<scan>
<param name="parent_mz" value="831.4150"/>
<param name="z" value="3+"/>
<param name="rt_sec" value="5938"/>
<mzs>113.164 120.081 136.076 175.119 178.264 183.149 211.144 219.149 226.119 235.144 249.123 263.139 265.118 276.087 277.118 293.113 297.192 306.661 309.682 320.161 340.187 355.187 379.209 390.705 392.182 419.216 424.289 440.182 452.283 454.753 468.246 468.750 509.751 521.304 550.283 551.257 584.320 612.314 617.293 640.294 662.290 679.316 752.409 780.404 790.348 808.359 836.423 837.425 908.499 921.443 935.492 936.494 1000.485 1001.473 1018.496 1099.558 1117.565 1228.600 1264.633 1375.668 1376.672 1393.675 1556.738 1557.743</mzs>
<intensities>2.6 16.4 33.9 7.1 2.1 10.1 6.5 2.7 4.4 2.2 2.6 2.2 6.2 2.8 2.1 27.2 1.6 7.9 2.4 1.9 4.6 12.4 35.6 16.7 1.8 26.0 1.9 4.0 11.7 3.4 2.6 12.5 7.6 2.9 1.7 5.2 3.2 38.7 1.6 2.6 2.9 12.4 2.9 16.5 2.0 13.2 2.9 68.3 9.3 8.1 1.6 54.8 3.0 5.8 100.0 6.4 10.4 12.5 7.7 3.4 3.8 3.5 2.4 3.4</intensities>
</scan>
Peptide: [+304.2071]-FC[+57.0215]PAGVYEFVPLEQGDGFR
Conf.: confident, 99%
Mods: a TMTpro tag on the N-terminus and carbamidomethylation on C2
Calculated mass: 2491.2167 Da
Precursor mass error: +2.6 ppm
Matched intensity: 86%
Protein's organism: Mus musculus
Precursor neutral mass: 2491.223 Da
Order not shown by the fragments: P3-A4, G15-D16, G17-F18
Peak assignments:
Imm-F: 120.08
Imm-Y: 136.08
y1: 175.12
int. PL-CO: 183.15
int. PL: 211.14
int. PAG: 226.12
int. VY-CO: 235.14
int. EF-CO: 249.12
int. VY: 263.14
int. YE-CO: 265.12
int. EF: 277.12
int. YE: 293.11
int. GVY: 320.16
int. PLE: 340.19
y3: 379.21
int. VYE: 392.18
a1: 424.29
int. YEF: 440.18
b1: 452.28
int. PLEQ: 468.25
y9^2: 509.75
y10-H2O^2: 550.28
y5: 551.26
a2: 584.32
b2: 612.31
int. PAGVYE: 617.29
int. PLEQGD: 640.29
y6-NH3: 662.29
y6: 679.32
a4: 752.41
b4: 780.40
y7-H2O: 790.35
y7: 808.36
b5: 837.43
a6: 908.50
y8: 921.44
b6: 936.49
y9-H2O: 1000.49
y9-NH3: 1001.47
y9: 1018.50
b7: 1099.56
y10: 1117.57
b8: 1228.60
y11: 1264.63
b9: 1375.67
b9 isotope: 1376.67
y12: 1393.68
y13: 1556.74
y13 isotope: 1557.74

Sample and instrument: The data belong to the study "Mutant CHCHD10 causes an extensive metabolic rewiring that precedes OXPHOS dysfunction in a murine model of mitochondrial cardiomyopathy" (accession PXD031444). Sample source (organism): Mus musculus. Experimental condition: material: heart. Digestion protease: trypsin. These are HCD spectra acquired on Orbitrap Fusion Lumos.